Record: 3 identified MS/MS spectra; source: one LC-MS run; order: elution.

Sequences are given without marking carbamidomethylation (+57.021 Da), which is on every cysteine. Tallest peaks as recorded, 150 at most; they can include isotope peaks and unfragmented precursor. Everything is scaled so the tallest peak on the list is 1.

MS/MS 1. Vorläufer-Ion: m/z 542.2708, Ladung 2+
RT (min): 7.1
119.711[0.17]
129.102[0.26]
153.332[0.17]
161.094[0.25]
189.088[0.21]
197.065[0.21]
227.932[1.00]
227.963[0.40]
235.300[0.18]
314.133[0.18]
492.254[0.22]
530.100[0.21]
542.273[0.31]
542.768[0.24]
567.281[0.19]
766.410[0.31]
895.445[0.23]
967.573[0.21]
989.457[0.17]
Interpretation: TSEAKYQEK
Confidence: probable
Other candidates: none close
Calculated monoisotopic mass: 1082.5244 Da; Error: +2.4 ppm; Share of listed intensity explained: 35%; Cleavages seen: 3 of 8; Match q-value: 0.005; Measured neutral mass: 1082.527 Da; Stretches of unproven order: T1-S2, A4-K5, Y6-K9
Peak annotations: y4 (567.281); y6 (766.410); y7 (895.445); b2 (189.088); y1-H2O (129.102); a2 (161.094); parent^2 (542.273)

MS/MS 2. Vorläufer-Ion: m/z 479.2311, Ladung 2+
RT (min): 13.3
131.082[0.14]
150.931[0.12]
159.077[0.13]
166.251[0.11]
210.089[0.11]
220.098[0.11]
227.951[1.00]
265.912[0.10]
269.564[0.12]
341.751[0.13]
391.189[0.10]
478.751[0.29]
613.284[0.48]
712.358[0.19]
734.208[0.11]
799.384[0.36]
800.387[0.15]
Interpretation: ASSVSSYEK
Confidence: probable
Other candidates: none close
Calculated monoisotopic mass: 956.4451 Da; Error: +2.7 ppm; Share of listed intensity explained: 41%; Cleavages seen: 3 of 8; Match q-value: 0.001; Measured neutral mass: 956.448 Da; Stretches of unproven order: A1-S2, S5-K9
Peak annotations: y5 (613.284); y6 (712.358); y7 (799.384); b2 (159.077); y7-H2O^2 (391.189); a2 (131.082); y7+i (800.387)

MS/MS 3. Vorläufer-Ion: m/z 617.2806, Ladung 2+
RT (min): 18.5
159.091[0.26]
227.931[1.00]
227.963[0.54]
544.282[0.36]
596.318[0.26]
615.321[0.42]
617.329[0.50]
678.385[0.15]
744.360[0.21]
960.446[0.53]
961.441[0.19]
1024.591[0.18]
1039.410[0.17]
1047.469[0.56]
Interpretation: WSSEEASGGPAR
Confidence: probable
Other candidates: none close
Calculated monoisotopic mass: 1232.5422 Da; Error: +3.6 ppm; Share of listed intensity explained: 44%; Cleavages seen: 5 of 11; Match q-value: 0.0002; Measured neutral mass: 1232.547 Da; Stretches of unproven order: S3-E4, S7-R12
Peak annotations: y6 (544.282); y7 (615.321); y8 (744.360); y10 (960.446); y11 (1047.469); imm W (159.091)

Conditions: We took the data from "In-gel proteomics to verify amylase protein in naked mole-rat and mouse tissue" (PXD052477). Species listed for the study: Mus musculus and Heterocephalus glaber. Tissue homogenized in RIPA, SDS-PAGE, gel bands (22-65 kDa) excised, reduced, alkylated, trypsin digested, StageTip cleanup; nanoLC C18 on Orbitrap Exploris 480 with FAIMS (-40/-60 V), DDA top 12. Recorded for this sample: extract: in-gel tryptic digest. enzyme=trypsin. Spectra were acquired by HCD fragmentation; the instrument was Orbitrap Exploris 480.